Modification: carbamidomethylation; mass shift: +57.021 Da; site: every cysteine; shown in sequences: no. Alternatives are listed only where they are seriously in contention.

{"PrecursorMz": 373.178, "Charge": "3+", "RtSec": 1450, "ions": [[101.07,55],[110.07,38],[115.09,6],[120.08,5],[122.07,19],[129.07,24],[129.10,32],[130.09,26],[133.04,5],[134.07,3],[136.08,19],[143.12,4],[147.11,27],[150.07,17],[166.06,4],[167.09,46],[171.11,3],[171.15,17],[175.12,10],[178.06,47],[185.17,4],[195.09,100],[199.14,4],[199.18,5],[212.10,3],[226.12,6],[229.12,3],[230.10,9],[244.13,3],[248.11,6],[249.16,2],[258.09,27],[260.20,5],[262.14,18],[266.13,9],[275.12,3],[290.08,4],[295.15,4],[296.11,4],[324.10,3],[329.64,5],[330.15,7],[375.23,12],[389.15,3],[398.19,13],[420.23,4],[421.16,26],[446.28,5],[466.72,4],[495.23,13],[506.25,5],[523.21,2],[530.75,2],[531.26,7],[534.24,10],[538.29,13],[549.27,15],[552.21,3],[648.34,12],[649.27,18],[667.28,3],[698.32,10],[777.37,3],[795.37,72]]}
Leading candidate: GAGHPCYLDK, probability 0.99
Formula: C48H72N14O15S | Backbone bonds with an ion: 9 of 9 | Residues the ladder does not order: none
Peak labels: 101.07: a2; 110.07: imm(H); 129.07: b2; 129.10: y1-18; 130.09: y1-17; 133.04: imm(C(cam)); 136.08: imm(Y); 147.11: y1; 244.13: y2-18; 262.14: y2; 266.13: int AGH; 375.23: y3; 398.19: y6(2+); 421.16: int PCY; 466.72: y7(2+); 495.23: y8(2+); 530.75: y9(2+); 534.24: int PCYL; 538.29: y4; 552.21: int CYLD; 649.27: int PCYLD; 698.32: y5; 777.37: y6-18; 795.37: y6

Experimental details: The sample derives from Homo sapiens. Sample details: method: Q Exactive, LC-MS/MS. The proteins were cleaved with trypsin. Fragmentation type: HCD.